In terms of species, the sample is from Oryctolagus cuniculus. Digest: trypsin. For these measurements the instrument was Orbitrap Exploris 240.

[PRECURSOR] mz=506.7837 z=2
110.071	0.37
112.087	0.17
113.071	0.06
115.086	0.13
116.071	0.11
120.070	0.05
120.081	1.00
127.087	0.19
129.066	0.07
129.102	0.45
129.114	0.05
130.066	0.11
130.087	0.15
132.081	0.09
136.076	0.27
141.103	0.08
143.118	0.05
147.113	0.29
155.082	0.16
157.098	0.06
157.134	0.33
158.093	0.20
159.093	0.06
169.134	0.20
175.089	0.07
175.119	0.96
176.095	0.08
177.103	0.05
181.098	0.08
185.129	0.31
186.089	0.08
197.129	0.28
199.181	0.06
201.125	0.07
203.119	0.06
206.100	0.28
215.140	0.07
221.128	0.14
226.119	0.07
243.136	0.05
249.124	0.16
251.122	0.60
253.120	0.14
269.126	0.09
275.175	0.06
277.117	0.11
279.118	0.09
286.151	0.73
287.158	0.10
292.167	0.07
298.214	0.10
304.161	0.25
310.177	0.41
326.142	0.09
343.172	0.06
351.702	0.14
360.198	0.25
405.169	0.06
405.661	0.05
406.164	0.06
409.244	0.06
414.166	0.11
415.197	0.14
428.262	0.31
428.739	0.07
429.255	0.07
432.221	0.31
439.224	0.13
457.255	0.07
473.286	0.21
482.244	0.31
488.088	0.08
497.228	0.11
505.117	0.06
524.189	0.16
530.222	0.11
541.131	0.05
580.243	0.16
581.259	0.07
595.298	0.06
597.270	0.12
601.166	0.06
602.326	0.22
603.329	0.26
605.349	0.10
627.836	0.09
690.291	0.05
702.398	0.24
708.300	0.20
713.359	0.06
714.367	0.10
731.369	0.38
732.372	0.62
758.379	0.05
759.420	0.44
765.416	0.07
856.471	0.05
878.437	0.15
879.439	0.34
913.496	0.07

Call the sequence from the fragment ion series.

Since the precursor at m/z 506.7837 has charge 2+, its neutral mass is 1011.553 Da.

The y ions, taken from the C-terminus, build up from water plus a proton (19.018):
y1 175.119: +156.101 = R
y(n) 605.349: +430.230 = residues left unassigned
y(n) 702.398: +97.049 = P
y(n) 759.420: +57.022 = G
y(n) 856.471: +97.051 = P
y(n) 913.496: +57.025 = G
Remaining mass between the last y ion and MH+: 99.06 = V

From these steps alone: VGPGP<430.230>R.

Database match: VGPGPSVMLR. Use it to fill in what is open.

430.230 Da is SVML, whose residues add up to 430.225.
Peptide mass: 1011.554 Da (calculated).

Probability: 0.99
Assigned peaks: 112.087 -> imm R-NH3, 129.102 -> a2, 129.114 -> imm R, 157.098 -> b2, 158.093 -> y1-NH3, 175.119 -> y1, 351.702 -> y6(2+), 428.739 -> y8(2+), 457.255 -> y9(2+), 605.349 -> y5, 702.398 -> y6, 759.420 -> y7, 856.471 -> y8, 913.496 -> y9
Likely also present: MFEELGQR (2+), giving 279.118 -> b2, 360.198 -> y3, 473.286 -> y4, 602.326 -> y5, 731.369 -> y6, 878.437 -> y7